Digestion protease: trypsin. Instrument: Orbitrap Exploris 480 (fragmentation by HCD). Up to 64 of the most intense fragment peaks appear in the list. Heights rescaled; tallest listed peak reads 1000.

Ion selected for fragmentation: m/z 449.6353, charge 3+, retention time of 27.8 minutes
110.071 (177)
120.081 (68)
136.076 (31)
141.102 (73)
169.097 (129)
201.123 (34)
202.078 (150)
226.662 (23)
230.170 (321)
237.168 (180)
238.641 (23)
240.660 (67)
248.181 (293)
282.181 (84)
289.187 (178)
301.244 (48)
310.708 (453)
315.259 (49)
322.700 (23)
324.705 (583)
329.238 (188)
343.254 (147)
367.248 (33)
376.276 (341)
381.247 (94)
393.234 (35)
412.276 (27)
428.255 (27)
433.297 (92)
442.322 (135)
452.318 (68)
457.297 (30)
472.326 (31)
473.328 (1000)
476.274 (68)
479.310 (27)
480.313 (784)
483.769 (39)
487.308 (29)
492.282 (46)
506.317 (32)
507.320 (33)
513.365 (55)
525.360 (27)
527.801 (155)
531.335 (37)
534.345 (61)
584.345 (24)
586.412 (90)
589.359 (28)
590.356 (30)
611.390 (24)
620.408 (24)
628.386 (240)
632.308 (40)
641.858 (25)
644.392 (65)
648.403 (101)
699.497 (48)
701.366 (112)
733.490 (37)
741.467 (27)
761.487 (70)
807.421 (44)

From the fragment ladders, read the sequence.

The precursor ion (m/z 449.6353, charge 3+) has a neutral mass of 1345.884 Da.

Beginning at water plus a proton (19.018), read the y ions from the C-terminus:
y1 376.276: +357.258 = K(+229.16)
y2 473.328: +97.052 = P
y3 586.412: +113.084 = L/I
y4 699.497: +113.085 = L/I
End of the y ladder to MH+: 647.39 = a stretch that the mass alone does not identify

b series from the N-terminal end, starting value H+ (1.007):
b1 343.254: +342.247 = L/I with the terminal +229.16
b2 480.313: +137.059 = H
b4 648.403: +168.090 = a gap consistent with A + P
b5 761.487: +113.084 = L/I
Step from the last b ion to MH+ less water: 567.39 = a stretch that the mass alone does not identify

So far the sequence reads (tmt)-LH(168.090 Da)LLPK(tmt), with masses in place of the unread parts. Read L as L or I.

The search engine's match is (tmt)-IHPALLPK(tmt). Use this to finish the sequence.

PA accounts for the 168.090 gap (calc. 168.090).
The whole peptide comes to 1345.885 Da, against 1345.884 measured.

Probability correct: 0.99
Fragment annotation: 376.276 [y1 +K(tmt)] | 473.328 [y2 +P] | 237.168 [y2²⁺] | 586.412 [y3 +L] | 699.497 [y4 +L] | 343.254 [b1 +(tmt)-I] | 480.313 [b2 +H] | 240.660 [b2²⁺] | 289.187 [b3²⁺ +P] | 648.403 [b4 +A] | 324.705 [b4²⁺] | 761.487 [b5 +L] | 381.247 [b5²⁺] | 315.259 [a1] | 452.318 [a2] | 620.408 [a4] | 733.490 [a5] | 141.102 [int PA-CO] | 169.097 [int PA] | 282.181 [int PAL] | 110.071 [immonium H] | 230.170 [whole tag]